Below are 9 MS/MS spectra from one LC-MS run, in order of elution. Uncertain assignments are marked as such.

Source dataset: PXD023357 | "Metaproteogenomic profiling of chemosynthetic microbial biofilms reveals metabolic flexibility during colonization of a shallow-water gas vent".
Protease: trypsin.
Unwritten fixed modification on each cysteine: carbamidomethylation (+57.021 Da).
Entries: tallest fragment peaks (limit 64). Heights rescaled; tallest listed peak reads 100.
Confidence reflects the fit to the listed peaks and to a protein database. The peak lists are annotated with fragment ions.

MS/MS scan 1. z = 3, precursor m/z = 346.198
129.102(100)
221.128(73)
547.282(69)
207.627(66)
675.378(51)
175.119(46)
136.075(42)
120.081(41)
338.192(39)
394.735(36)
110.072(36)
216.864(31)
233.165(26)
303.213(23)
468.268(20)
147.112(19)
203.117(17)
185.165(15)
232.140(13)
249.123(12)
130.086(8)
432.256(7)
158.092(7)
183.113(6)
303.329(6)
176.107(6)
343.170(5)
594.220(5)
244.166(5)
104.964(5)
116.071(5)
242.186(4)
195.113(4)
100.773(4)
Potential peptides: not identified

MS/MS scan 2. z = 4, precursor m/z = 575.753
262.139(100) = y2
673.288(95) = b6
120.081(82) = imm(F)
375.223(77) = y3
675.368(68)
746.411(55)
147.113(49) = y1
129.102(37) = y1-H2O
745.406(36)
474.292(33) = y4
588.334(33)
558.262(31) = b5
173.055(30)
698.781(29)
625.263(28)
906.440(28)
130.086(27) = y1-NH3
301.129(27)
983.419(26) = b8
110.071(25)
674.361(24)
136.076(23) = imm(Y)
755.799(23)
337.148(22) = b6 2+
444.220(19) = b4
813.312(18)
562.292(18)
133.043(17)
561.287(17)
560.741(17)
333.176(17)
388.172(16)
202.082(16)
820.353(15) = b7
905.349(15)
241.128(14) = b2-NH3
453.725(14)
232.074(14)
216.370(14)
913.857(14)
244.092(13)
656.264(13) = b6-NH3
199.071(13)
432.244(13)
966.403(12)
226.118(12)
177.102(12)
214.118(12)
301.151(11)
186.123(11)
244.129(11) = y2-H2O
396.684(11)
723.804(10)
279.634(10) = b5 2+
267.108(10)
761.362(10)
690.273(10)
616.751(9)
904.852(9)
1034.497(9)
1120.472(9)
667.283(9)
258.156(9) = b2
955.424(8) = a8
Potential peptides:
1) TREGNDFYYEM[Oxidation]EESGVLDK via the M+2 peak [firm]
Modified residues: oxidation on M11
Formula: C98H144N24O38S
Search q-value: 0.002

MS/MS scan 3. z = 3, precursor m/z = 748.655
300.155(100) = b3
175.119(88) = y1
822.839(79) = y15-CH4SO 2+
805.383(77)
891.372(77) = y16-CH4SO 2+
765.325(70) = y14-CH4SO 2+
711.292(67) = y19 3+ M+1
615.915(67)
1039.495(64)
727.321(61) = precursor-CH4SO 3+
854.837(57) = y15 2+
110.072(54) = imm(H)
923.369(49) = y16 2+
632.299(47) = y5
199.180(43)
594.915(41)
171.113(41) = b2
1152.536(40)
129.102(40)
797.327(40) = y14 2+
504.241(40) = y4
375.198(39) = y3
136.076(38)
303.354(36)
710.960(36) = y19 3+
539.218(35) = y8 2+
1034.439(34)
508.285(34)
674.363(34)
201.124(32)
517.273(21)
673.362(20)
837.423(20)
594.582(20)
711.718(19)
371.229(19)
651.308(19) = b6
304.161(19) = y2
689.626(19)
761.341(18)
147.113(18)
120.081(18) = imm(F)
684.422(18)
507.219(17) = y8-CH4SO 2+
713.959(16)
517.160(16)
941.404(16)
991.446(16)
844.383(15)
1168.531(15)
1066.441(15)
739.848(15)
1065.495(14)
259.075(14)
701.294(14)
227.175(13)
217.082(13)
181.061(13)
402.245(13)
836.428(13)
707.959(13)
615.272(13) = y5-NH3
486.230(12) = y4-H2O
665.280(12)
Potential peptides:
1) IGEVHDGAATTDFM[Oxidation]EQEAER and a sodium ion in place of a proton (+21.982 Da), position not fixed by the fragments [good]

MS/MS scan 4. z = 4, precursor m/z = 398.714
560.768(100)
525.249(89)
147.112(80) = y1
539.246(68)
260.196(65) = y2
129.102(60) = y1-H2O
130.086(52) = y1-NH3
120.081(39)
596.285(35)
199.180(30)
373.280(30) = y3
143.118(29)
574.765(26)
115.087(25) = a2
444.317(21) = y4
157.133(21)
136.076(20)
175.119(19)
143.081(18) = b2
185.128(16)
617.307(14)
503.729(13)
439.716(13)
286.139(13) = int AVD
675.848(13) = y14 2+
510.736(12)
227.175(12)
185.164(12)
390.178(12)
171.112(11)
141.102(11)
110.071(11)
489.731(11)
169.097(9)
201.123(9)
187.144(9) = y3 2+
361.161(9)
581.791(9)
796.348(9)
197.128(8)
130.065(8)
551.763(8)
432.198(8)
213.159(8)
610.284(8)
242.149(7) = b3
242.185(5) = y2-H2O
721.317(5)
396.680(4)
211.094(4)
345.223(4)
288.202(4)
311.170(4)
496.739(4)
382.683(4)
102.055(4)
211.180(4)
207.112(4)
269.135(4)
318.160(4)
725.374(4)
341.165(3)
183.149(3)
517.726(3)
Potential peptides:
1) AAVDEGIVIGGGAALIK plus a calcium ion in place of two protons (+37.947 Da), site not determined [tentative]

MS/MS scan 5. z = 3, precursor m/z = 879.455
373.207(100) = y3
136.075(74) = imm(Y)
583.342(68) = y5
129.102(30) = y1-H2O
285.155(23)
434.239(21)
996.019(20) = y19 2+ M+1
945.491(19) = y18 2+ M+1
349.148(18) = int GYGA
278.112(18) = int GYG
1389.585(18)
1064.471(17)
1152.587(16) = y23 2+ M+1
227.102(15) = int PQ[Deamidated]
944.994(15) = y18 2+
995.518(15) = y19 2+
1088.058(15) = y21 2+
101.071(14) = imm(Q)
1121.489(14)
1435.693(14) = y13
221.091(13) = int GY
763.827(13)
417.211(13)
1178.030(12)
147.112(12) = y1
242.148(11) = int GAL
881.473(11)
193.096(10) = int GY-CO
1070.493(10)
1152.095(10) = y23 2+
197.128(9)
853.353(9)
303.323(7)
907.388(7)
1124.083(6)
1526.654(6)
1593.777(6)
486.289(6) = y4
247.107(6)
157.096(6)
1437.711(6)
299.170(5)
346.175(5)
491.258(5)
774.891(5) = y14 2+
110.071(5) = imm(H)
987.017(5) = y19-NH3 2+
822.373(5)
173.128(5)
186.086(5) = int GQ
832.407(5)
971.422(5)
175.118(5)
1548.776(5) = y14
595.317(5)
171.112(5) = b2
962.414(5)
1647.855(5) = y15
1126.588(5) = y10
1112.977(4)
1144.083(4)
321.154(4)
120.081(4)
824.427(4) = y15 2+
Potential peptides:
1) LGYGAGQTGALVIGDHGQNMIPLPQ[Deamidated]K [firm]
Modified residues: deamidation on Q25
Formula: C116H186N32O36S
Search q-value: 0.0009

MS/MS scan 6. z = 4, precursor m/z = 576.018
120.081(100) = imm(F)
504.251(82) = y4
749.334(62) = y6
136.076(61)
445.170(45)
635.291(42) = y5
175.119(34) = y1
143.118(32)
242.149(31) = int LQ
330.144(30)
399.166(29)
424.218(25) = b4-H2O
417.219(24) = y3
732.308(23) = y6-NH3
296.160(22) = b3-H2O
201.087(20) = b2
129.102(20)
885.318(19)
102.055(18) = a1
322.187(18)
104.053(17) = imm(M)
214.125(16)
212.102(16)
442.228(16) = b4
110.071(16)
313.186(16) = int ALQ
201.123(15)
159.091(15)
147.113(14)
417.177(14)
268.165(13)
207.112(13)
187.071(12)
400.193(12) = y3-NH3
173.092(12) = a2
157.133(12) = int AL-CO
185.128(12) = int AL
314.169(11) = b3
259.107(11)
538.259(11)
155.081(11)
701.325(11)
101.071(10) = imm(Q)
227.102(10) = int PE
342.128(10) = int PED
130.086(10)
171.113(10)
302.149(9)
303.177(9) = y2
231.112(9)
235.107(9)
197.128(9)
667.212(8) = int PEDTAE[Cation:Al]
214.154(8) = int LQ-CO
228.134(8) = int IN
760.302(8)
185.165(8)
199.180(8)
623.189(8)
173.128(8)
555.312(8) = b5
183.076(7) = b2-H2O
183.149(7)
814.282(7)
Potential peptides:
1) EALQIPEDTAEFAINMSNQR with an aluminium ion in place of three protons (+23.958 Da) (unlocalised) [good]

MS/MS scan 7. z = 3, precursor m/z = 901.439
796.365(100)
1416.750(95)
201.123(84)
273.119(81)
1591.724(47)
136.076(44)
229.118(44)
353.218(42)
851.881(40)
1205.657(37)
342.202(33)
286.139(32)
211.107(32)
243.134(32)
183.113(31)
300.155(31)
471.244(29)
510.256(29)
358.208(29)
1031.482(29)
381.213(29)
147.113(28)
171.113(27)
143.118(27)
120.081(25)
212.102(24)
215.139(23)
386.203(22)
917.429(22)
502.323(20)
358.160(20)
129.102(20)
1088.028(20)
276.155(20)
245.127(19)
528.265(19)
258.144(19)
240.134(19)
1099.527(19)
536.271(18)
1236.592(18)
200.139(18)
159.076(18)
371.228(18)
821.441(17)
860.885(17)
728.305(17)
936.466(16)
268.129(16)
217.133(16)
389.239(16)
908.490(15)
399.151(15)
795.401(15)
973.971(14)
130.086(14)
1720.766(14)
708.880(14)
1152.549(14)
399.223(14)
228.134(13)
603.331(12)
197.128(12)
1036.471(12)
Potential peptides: none found

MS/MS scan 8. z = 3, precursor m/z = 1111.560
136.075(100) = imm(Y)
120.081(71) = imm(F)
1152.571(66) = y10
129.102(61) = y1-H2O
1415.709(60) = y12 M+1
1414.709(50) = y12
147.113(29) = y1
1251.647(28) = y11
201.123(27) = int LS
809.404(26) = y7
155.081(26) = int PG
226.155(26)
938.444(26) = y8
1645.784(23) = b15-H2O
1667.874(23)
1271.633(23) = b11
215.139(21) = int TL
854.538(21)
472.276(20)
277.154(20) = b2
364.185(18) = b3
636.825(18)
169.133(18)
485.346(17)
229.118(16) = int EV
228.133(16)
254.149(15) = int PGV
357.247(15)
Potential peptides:
1) YLSQPFHVAEVFTGSPGVYVTLEDTIEGFK via the M+2 peak [good]
Modified residues: none
Formula: C156H228N34O47
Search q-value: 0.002

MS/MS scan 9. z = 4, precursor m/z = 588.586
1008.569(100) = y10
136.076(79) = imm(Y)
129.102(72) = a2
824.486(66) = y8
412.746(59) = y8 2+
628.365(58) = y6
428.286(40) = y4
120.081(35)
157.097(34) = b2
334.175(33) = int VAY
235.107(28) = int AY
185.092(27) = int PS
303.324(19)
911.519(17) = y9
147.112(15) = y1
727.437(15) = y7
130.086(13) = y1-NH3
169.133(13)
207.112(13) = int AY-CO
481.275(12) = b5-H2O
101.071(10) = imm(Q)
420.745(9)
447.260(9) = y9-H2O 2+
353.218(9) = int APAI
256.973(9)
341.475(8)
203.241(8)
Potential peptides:
1) GVQTLLDAVVAYLPSPVEAPAIK [good]
Modified residues: none
Formula: C109H179N25O32
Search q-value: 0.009